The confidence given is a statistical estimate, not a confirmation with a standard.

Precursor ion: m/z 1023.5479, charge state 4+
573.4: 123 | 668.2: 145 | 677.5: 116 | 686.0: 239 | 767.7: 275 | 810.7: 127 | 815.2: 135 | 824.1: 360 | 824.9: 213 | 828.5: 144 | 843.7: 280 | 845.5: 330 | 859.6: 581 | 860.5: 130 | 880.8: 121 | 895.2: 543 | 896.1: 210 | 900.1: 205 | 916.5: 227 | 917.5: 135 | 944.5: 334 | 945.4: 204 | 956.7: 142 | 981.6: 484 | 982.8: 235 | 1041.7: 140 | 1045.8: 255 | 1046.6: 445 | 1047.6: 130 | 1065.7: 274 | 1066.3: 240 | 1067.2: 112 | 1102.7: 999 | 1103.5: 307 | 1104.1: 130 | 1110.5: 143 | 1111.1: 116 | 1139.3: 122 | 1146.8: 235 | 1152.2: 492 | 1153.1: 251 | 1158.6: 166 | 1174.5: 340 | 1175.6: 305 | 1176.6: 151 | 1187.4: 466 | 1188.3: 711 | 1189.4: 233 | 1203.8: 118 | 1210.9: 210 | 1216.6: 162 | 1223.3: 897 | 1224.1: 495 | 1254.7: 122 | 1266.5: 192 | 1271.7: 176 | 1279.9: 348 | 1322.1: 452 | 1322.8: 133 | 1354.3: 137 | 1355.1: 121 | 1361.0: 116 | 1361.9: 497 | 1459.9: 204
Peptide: KGNYAERVGAGAPVYLAAVLEYLTAEILELAGNAARDNK [99%]
Formula: C182H292N50O57; Share of listed intensity explained: 53%; Cleavages seen: 15 of 38; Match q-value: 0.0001; Order taken from the database: G2-A12, P13-V14, L20-E21, T24-E26, E29-L30, G32-K39
Explained peaks:
mz,ion
845.5,y8
916.5,y9
1158.6,y11
843.7,y16^2+
900.1,y17^2+
981.6,y18^2+
1102.7,y20^2+
1152.2,y21^2+
1223.3,y23^2+
1279.9,y24^2+
1322.1,y38^3+
1174.5,b12
686.0,b14^2+
767.7,b15^2+
824.1,b16^2+
859.6,b17^2+
895.2,b18^2+
944.5,b19^2+
1065.7,b21^2+
1203.8,b23^2+
1354.3,b26^2+
1187.4,b35^3+ or y22^2+
1271.7,y12 or b13
917.5,y9 isotope
1175.6,b12 isotope

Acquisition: Taxon: Homo sapiens. Experimental condition: material: cancer cells. Proteolysis was carried out with trypsin. The mass spectrometer used was LTQ Orbitrap Velos, with CID as the fragmentation method. Fragment masses are of low resolution, good to about 0.5 m/z.